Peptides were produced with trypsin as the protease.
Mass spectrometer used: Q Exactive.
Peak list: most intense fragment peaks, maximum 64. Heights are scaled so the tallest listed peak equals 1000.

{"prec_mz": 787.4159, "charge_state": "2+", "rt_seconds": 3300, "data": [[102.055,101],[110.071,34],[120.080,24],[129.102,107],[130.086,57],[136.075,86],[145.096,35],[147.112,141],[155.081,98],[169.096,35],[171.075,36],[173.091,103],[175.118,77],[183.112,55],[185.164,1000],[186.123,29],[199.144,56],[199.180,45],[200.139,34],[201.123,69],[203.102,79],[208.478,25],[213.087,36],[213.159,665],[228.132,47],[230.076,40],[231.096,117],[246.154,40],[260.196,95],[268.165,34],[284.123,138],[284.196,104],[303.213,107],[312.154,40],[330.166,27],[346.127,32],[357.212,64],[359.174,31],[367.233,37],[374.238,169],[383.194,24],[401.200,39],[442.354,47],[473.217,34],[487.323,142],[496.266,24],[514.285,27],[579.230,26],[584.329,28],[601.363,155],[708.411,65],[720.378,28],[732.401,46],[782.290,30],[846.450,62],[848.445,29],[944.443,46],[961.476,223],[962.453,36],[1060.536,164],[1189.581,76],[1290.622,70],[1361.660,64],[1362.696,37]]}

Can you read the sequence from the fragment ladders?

Precursor neutral mass is 1572.817 Da (m/z 787.4159, charge state 2+).

From the C-terminus, the y series, with water plus one proton (19.018) as its origin:
y1 147.112: +128.094 = K
y2 260.196: +113.084 = L/I
y3 374.238: +114.042 = N
y4 487.323: +113.085 = L/I
y5 601.363: +114.040 = N
y6 732.401: +131.038 = M
y7 846.450: +114.049 = N
y8 961.476: +115.026 = D
y9 1060.536: +99.060 = V
y10 1189.581: +129.045 = E
y11 1290.622: +101.041 = T
y12 1361.660: +71.038 = A
Gap from the last y ion to MH+: 212.16 = maybe L/I + V; order not shown

b series, read from the N-terminus, beginning at a proton (1.007):
b2 213.159: +212.152 = maybe L/I + V; order not shown
b3 284.196: +71.037 = A
b5 514.285: +230.089 = maybe E + T, or M + V; order not shown

Together the steps give <212.152>ATEVDNMNLNLK, with each open stretch written as its mass. I and L are not distinguished.

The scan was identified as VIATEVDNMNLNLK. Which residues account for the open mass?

Gap 212.152 -> VI (212.152)
Whole peptide: calculated 1572.818 Da, measured 1572.817.

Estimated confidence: very strong
Assigned peaks: y1+ (147.112) | y2+ (260.196) | y3+ (374.238) | y4+ (487.323) | y5+ (601.363) | y6+ (732.401) | y7+ (846.450) | y8+ (961.476) | y9+ (1060.536) | y10+ (1189.581) | y11+ (1290.622) | y12+ (1361.660) | b2+ (213.159) | b3+ (284.196) | b5+ (514.285) | y1-H2O+ (129.102) | y1-NH3+ (130.086) | y3-NH3+ (357.212) | y5-NH3+ (584.329) | y8-NH3+ (944.443) | b4-H2O+ (367.233) | a2+ (185.164) | internal AT-CO (145.096) | internal AT-H2O (155.081) | internal AT (173.091) | internal NL-CO (200.139) | internal TE-CO (203.102) | internal TE-H2O (213.087) | internal NL (228.132) | internal DN (230.076) | internal TE (231.096) | internal TEV-H2O (312.154) | internal TEV (330.166) | internal MNL (359.174) | internal ATEV (401.200) | internal NMNL (473.217) | imm(E) (102.055)